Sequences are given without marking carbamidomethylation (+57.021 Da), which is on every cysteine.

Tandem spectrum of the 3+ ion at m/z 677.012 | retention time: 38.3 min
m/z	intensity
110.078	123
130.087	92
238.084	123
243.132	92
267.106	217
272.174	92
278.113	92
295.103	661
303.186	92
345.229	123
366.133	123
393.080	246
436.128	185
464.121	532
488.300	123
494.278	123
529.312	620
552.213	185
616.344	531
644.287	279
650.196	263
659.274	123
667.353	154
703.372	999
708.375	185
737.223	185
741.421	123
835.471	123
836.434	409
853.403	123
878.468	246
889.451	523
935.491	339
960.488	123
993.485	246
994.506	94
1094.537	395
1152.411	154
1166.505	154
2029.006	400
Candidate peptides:
* LAATHVN[+0.9840]AGVTDDQFEIVK: high, 85%
* another sequence or form: very low, 15%
Mods: deamidation on N7; Formula: C89H141N23O31; Monoisotopic mass: 2028.0164 Da; Explained intensity: 22%; Bond coverage: 7 of 18; Precursor neutral mass: 2028.014 Da; Order not shown by the fragments: L1-H5, V6-N7, A8-G9, D13-F15, E16-K19
Interpreted peaks:
110.078	123	n/a
130.087	92	y1-NH3
238.084	123	n/a
243.132	92	n/a
267.106	217	n/a
272.174	92	n/a
278.113	92	n/a
295.103	661	n/a
303.186	92	n/a
345.229	123	n/a
366.133	123	n/a
393.080	246	n/a
436.128	185	n/a
464.121	532	n/a
488.300	123	y4
494.278	123	b5
529.312	620	n/a
552.213	185	n/a
616.344	531	n/a
644.287	279	n/a
650.196	263	n/a
659.274	123	n/a
667.353	154	n/a
703.372	999	n/a
708.375	185	b7
737.223	185	n/a
741.421	123	n/a
835.471	123	n/a
836.434	409	b9
853.403	123	n/a
878.468	246	y7
889.451	523	n/a
935.491	339	b10
960.488	123	n/a
993.485	246	y8
994.506	94	n/a
1094.537	395	y9
1152.411	154	n/a
1166.505	154	n/a
2029.006	400	n/a

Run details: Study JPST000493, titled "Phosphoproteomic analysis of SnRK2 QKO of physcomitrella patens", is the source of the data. Experimental condition: organism: Physcomitrella patens. Protease: trypsin. For these measurements the instrument was TripleTOF 5600.